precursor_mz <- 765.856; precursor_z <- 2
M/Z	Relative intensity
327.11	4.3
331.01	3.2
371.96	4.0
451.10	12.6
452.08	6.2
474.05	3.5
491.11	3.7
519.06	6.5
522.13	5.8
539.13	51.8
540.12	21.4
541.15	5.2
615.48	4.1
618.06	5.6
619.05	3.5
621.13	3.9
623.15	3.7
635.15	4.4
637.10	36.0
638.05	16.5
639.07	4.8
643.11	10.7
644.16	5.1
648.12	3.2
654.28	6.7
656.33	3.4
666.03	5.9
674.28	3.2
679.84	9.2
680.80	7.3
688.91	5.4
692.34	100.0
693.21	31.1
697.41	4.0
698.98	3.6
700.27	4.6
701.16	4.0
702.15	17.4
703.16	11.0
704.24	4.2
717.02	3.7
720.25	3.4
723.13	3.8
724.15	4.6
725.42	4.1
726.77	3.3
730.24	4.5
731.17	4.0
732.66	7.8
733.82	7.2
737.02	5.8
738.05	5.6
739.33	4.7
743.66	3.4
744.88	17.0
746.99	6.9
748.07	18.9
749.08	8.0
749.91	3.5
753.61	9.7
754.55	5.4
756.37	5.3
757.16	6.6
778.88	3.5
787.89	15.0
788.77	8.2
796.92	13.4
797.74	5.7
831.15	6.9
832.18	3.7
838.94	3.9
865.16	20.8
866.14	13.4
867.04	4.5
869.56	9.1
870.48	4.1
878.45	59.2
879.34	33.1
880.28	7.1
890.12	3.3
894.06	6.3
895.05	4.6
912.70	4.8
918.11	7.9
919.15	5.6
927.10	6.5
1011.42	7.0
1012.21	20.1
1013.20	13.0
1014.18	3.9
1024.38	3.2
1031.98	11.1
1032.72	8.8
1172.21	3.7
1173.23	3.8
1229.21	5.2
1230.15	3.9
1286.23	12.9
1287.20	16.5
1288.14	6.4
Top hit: FPGGC(+57.02)FVEGEYLR (confidence 99%)
Monoisotopic mass: 1529.6973 Da | Explained intensity: 30% | Precursor neutral mass: 1529.697 Da | Stretches of unproven order: G3-C5, V7-E8, G9-E10, Y11-R13
Fragment assignments: {"451.10": "y_3", "637.10": "y_5", "865.16": "y_7", "1012.21": "y_8", "1286.23": "y_11", "692.34": "y_12(2+)", "519.06": "b_5", "666.03": "b_6", "894.06": "b_8", "648.12": "b_6-H2O", "331.01": "a_4", "748.07": "y_6-H2O or b_7-NH3", "638.05": "y_5 iso1", "866.14": "y_7 iso1", "895.05": "b_8 iso1", "1013.20": "y_8 iso1"}

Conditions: Proteolysis: trypsin. Peptide fragmentation: CID. Low-resolution MS/MS; allow 0.5 m/z on fragment masses.